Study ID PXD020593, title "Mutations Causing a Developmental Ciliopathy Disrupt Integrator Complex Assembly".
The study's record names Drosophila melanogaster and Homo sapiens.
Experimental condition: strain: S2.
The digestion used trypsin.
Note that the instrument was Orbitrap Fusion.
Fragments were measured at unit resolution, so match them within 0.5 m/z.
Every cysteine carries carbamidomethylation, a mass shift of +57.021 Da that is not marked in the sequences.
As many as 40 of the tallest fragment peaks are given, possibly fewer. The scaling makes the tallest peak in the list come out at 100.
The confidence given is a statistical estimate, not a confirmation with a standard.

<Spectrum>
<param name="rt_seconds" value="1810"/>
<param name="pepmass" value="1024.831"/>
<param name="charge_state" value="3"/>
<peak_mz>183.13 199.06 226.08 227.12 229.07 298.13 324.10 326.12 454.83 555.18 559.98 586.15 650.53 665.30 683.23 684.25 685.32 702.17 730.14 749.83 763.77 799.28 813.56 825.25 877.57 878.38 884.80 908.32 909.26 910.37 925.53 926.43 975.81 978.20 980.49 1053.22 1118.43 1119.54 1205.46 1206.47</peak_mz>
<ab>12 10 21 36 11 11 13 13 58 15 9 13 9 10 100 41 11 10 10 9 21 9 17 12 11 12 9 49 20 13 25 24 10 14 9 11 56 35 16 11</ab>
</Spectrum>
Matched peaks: [(586.15, "y5+"), (683.23, "y6+ +P"), (908.32, "y8+ +PQ"), (454.83, "y8++"), (1118.43, "y10+ +PL"), (1205.46, "y11+ +S"), (324.10, "b2+ +WH"), (1053.22, "b8+"), (650.53, "b10++ +SC"), (763.77, "b12++ +PE"), (813.56, "b13++ +V"), (978.20, "b16++ +ELS"), (665.30, "y6-H2O+"), (684.25, "y6+ 13C"), (909.26, "y8+ 13C"), (1119.54, "y10+ 13C"), (1206.47, "y11+ 13C")]
Best hit: WHPQFDLESCPEVELSPLPQPPNVEK
Assignment confidence: very likely, 90%
Modified residues: only the fixed ones
Formula: C139H206N34O43S
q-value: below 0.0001
Observed mass: 3071.471 Da
Residues the ladder does not order: W1-H2, P3-E8, S9-C10, P11-E12, E14-L15, P17-L18, P19-Q20, P22-K26